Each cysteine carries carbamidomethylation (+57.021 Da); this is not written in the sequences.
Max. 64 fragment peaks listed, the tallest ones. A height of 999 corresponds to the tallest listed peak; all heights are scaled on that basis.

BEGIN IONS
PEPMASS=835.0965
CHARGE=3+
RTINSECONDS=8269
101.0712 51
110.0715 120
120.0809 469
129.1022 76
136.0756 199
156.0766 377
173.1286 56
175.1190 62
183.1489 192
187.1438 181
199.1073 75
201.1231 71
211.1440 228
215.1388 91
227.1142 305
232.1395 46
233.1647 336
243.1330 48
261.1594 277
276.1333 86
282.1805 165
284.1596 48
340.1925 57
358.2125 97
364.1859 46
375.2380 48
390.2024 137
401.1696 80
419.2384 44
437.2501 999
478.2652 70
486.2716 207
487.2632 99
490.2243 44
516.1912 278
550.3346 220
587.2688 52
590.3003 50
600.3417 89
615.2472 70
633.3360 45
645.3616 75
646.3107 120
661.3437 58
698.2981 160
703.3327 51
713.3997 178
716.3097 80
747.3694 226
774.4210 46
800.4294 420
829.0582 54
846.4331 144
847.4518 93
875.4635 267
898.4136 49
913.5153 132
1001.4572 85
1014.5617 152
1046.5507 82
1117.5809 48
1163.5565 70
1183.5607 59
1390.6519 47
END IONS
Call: FLEPIFQPTSDDVTISYLPLAH [near certain, 99%]
PTMs: none; Share of listed intensity explained: 75%; Backbone bonds with an ion: 13 of 21; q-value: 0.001; Observed mass: 2502.268 Da; Specificity: one end was not made by the enzyme; Order taken from the database: F1-L2, P4-I5, F6-Q7, P8-D12, P19-L20
What each peak is: 437.2501 -> y4, 120.0809 -> Imm-F, 800.4294 -> y7, 156.0766 -> y1, 233.1647 -> a2, 227.1142 -> y2, 516.1912 -> int(PTSDD), 261.1594 -> b2, 875.4635 -> b7, 211.1440 -> int(PI), 550.3346 -> y5, 486.2716 -> int(PIFQ), 136.0756 -> Imm-Y, 183.1489 -> int(PI-28), 187.1438 -> int(TI-28), 713.3997 -> y6, 282.1805 -> int(PLA), 1014.5617 -> y9, 390.2024 -> b3, 913.5153 -> y8, 110.0715 -> Imm-H, 358.2125 -> int(PIF), 215.1388 -> int(TI), 600.3417 -> b5, 276.1333 -> int(FQ), 401.1696 -> int(PTSD), 199.1073 -> int(PT), 201.1231 -> int(VT), 173.1286 -> int(VT-28), 101.0712 -> Imm-Q, 243.1330 -> int(LE), 1390.6519 -> b12, 364.1859 -> int(ISY), 419.2384 -> y4-18

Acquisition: Origin (species): Mus musculus. Recorded for this sample: genotype: wild type; material: intestine; extract: integral membrane fraction (carbonate-extracted); time: adult. Protease: trypsin.